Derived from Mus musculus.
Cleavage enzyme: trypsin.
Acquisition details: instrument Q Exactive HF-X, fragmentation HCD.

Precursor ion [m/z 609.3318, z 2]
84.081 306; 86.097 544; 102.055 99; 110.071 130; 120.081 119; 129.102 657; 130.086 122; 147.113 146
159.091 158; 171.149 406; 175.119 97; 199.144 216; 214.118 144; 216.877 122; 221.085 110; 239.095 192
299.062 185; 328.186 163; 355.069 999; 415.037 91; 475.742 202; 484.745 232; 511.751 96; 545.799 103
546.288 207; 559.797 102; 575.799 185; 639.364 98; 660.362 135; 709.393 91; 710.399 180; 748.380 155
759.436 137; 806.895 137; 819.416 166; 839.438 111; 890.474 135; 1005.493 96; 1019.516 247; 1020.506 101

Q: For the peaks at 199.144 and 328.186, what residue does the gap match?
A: The residue mass of glutamate (E) is 129.043, which matches the gap of 129.042.

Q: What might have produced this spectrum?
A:
- VVEMVEEKVR, high

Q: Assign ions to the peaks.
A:
y1 +R	175.119
y5	660.362
y6 +V	759.436
y7 +M	890.474
y8 +E	1019.516
y9(2+) +V	559.797
b2 +VV	199.144
b3 +E	328.186
a2	171.149
immonium K-17	84.081
immonium E	102.055